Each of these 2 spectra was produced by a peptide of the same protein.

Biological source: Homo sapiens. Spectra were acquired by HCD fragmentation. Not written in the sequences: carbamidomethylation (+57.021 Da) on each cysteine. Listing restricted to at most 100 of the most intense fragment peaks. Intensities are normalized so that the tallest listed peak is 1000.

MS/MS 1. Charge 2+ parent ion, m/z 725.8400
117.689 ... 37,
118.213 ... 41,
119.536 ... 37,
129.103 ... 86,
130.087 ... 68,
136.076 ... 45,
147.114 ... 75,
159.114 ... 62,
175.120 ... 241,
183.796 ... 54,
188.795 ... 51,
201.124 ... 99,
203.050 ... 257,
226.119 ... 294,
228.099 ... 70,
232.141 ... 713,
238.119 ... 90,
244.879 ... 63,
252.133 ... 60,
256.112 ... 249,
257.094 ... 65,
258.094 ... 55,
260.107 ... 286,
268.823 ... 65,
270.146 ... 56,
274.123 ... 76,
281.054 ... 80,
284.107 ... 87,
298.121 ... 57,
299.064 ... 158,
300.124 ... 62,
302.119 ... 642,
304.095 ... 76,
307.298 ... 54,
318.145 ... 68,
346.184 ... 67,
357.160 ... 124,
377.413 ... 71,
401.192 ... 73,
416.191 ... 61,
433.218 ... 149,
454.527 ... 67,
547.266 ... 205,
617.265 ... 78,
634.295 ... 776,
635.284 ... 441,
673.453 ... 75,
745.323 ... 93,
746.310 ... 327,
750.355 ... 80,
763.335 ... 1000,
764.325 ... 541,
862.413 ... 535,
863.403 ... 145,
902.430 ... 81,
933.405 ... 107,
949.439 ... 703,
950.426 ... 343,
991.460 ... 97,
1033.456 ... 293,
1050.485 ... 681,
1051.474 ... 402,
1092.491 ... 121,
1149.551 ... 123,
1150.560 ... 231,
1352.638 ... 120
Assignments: y1 175.12, y2 232.14, y3 346.18, y4 433.22, y5 547.27, y6 634.30, y7 763.34, y8 862.41, y9 949.44, y10 1050.49, y11 1149.55, b1 203.05, b2 302.12, b3 401.19, y4-17 416.19, y6-17 617.27, y7-18 745.32, y7-17 746.31, y10-17 1033.46, b2-18 284.11, a2 274.12, internal VT 201.12
Putative peptide: [+42.0106]-CVVTSVESNSNGR
How sure: confident

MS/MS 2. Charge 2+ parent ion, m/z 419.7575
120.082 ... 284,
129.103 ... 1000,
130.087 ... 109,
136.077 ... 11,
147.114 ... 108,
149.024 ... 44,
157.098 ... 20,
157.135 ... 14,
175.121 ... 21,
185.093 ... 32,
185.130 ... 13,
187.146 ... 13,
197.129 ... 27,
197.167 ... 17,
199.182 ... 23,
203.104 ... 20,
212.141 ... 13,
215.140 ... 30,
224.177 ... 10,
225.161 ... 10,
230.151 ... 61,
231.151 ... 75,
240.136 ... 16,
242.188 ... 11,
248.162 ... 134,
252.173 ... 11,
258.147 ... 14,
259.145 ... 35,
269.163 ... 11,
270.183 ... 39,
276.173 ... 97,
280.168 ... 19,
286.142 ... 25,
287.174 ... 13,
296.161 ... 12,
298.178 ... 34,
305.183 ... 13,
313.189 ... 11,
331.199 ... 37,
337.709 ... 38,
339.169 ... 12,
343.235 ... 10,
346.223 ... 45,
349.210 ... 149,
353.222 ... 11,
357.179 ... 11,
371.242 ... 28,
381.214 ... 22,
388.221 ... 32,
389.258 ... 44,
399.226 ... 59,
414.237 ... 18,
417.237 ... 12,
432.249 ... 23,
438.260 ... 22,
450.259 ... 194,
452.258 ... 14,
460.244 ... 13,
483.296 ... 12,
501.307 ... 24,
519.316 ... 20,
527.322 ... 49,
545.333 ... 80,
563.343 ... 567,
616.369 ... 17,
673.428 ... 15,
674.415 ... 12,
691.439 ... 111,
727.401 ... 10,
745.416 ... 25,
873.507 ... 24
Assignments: y1 147.11, y2 248.16, y3 349.21, y4 450.26, y5 563.34, y6 691.44, y6^2 346.22, b2 276.17, b3 389.26, y1-18 129.10, y1-17 130.09, y2-18 230.15, y3-18 331.20, y4-18 432.25, y5-18 545.33, y6-18 673.43, y6-17 674.42, y6-17^2 337.71, b2-17 259.15, b5-18^2 287.17, internal TT-18 185.09, internal IT-28 187.15, internal IT-18 197.13, internal TT 203.10, internal IT 215.14, internal KI 242.19, internal KIT 343.24, internal ITTT 417.24, imm F 120.08
Putative peptide: FKITTTK
How sure: confident

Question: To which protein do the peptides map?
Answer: Pleckstrin (PLEK, P08567).

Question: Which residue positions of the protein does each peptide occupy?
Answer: FKITTTK (69-75), CVVTSVESNSNGR (295-307).

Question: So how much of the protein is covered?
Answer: 20/350 residues (6%).